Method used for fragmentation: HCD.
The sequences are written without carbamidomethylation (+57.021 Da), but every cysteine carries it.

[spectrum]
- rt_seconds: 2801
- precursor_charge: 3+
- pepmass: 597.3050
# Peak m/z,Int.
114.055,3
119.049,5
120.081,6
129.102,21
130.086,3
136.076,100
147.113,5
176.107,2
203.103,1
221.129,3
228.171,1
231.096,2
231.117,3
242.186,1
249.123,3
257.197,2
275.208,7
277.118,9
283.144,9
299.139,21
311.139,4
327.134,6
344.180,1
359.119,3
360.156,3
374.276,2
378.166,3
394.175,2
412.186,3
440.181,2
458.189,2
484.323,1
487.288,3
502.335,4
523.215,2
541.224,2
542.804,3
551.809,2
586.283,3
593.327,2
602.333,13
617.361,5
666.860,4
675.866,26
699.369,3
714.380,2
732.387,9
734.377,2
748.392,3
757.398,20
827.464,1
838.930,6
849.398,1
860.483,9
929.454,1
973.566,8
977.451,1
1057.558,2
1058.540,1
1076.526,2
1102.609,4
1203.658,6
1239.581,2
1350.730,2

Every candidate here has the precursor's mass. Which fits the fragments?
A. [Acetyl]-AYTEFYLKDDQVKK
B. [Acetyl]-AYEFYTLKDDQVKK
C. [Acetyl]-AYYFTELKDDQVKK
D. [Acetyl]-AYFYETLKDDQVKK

The answer is C. How many b and y ions does each candidate match? 15 for A, 14 for B, 20 for C and 16 for D.

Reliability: firm, 99%
Peaks accounted for: [(114.055, "b1"), (120.081, "F immonium"), (129.102, "y1-H2O"), (130.086, "y1-NH3"), (136.076, "Y immonium"), (147.113, "y1"), (203.103, "internal TE-CO"), (228.171, "internal VK"), (231.096, "internal TE"), (242.186, "internal LK"), (249.123, "a2"), (257.197, "y2-H2O"), (275.208, "y2"), (277.118, "b2"), (283.144, "internal YF-CO"), (299.139, "internal YY-CO"), (311.139, "internal YF"), (327.134, "internal YY"), (344.180, "internal TEL"), (359.119, "internal DDQ"), (360.156, "internal FTE-H2O"), (374.276, "y3"), (378.166, "internal FTE"), (412.186, "a3"), (440.181, "b3"), (458.189, "internal DDQV"), (484.323, "y4-H2O"), (487.288, "y8²⁺"), (502.335, "y4"), (542.804, "y9-H2O²⁺"), (551.809, "y9²⁺"), (593.327, "y10-H2O²⁺"), (602.333, "y10²⁺"), (617.361, "y5"), (666.860, "y11-H2O²⁺"), (675.866, "y11²⁺"), (714.380, "y6-H2O"), (732.387, "y6"), (748.392, "y12-H2O²⁺"), (757.398, "y12²⁺"), (838.930, "y13²⁺"), (860.483, "y7"), (973.566, "y8"), (1102.609, "y9"), (1203.658, "y10"), (1350.730, "y11")]